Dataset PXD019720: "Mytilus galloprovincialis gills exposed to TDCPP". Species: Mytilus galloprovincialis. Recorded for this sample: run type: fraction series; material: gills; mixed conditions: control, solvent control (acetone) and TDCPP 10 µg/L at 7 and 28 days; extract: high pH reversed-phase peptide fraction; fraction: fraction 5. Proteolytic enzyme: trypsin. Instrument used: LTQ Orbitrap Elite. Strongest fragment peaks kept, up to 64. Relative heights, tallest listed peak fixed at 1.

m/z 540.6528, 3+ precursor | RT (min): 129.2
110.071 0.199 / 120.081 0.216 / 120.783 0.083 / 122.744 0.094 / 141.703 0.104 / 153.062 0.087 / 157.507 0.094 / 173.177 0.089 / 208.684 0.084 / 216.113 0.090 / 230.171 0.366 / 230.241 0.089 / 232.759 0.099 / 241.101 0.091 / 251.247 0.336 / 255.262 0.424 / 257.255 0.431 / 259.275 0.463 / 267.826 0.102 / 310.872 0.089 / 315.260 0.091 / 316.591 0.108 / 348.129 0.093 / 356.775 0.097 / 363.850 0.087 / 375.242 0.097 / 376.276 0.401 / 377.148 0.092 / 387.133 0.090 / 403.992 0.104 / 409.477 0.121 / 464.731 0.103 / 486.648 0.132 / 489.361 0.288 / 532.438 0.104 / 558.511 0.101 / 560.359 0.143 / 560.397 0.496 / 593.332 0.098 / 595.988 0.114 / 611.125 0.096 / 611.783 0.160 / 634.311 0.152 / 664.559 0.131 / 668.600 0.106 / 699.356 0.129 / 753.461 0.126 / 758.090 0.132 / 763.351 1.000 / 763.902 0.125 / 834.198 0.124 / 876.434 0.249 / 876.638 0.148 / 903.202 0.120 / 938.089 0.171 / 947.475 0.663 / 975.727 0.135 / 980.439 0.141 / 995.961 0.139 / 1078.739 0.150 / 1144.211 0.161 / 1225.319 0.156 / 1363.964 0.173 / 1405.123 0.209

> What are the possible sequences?
(+229.16)-AM(+15.99)GEELAIAIK(+229.16)
ID confidence: 0.99

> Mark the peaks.
230.17 (tag ion), 376.28 (y1), 489.36 (y2), 560.40 (y3), 634.31 (b4), 699.36 (b5-CH4SO), 763.35 (b5), 876.43 (b6), 947.48 (b7)

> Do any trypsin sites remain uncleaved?
No site was missed.

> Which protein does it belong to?
Translation initiation factor 5A (MGAL_10B070807, A0A8B6BUC5), residues 143 to 153.